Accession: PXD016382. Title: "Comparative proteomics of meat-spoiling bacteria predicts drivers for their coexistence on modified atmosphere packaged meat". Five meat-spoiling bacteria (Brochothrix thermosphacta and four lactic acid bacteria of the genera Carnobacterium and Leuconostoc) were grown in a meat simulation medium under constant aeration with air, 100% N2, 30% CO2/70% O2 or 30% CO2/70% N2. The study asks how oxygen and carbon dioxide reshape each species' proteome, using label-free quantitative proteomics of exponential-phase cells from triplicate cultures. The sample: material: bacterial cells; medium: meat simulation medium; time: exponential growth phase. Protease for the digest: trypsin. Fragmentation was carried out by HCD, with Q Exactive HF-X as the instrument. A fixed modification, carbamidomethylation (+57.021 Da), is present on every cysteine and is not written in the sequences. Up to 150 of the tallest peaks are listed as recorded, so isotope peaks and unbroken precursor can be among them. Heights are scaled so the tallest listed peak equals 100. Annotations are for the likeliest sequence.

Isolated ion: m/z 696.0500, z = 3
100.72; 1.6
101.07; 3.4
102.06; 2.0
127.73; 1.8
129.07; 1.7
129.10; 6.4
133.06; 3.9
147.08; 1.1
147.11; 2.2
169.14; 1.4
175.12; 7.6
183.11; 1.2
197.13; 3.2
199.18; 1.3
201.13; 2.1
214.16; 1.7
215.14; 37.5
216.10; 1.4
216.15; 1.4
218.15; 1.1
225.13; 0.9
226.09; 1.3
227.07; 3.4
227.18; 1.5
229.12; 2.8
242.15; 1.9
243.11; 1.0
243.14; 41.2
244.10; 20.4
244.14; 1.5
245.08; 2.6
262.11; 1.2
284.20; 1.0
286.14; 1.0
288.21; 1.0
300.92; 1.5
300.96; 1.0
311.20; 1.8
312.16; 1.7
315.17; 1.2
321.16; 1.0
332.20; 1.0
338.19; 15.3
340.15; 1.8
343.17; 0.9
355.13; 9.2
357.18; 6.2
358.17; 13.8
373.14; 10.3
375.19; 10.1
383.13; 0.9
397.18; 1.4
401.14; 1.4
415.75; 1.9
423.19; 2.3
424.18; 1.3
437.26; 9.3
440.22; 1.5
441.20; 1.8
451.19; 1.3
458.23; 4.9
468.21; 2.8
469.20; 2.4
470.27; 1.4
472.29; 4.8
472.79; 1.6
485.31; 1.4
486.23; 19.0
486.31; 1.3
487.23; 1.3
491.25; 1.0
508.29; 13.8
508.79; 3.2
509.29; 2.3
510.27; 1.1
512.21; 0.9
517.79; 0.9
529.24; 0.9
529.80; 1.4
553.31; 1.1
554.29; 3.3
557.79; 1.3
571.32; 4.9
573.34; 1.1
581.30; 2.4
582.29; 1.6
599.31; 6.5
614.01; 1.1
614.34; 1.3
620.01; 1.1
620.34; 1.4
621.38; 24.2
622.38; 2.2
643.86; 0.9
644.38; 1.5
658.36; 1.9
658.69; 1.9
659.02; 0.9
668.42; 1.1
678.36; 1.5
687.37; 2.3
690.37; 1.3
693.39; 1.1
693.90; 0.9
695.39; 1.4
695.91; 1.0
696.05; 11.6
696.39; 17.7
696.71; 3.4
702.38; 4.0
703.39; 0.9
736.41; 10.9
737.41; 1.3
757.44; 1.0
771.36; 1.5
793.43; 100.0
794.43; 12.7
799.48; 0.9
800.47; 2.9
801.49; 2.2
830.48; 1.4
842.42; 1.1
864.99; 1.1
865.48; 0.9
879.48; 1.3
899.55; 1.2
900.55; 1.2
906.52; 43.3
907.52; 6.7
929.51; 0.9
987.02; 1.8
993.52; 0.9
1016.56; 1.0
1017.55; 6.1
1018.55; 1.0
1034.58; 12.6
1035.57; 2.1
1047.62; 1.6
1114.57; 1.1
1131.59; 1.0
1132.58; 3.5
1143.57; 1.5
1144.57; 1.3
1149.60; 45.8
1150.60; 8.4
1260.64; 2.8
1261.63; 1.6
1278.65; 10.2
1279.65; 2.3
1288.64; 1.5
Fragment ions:
101.07  immonium Q
102.06  immonium E
129.10  y1-H2O
147.11  y1
201.13  a2
218.15  y2
229.12  b2
315.17  y3-NH3
332.20  y3
340.15  b3-H2O
358.17  b3
415.75  y7 2+
441.20  b4-H2O
472.29  y8 2+
472.79  y8 2+ 13C
529.80  y9 2+
573.34  y5
620.01  y16 3+
620.34  y16 3+ 13C
643.86  y11 2+
690.37  precursor-NH3 3+
693.39  y12 2+
693.90  y12 2+ 13C
696.05  precursor 3+
702.38  y6
703.39  y6 13C
757.44  y13 2+
830.48  y7
864.99  y15 2+
929.51  y16 2+
987.02  y17 2+
1143.57  b10
1144.57  b10 13C
First choice: LDETNKVIDDLKEQINAK, fairly high
PTMs: none
Calculated mass: 2085.0954 Da
Precursor error: +15.7 ppm
Explained intensity: 11%
Bond coverage: 14 of 17
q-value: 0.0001
Source protein: Daptomycin-sensing surface protein LiaX (liaX, A0AAW9JQL8)
Protein's organism: Carnobacterium maltaromaticum
Neutral mass: 2085.128 Da
Residues the ladder does not order: T4-N5, I8-D9, Q14-I15
Likely interfering peptide: IEDQLGDLAVYR/2 at m/z 696.37, with y1 175.12, b2 243.14, y2 338.19, y3 437.26, b4 486.23, y4 508.29, b5 599.31, y5 621.38, y6 736.41, b7 771.36, y7 793.43, y8 906.52, y9 1034.58, y10 1149.60, y11 1278.65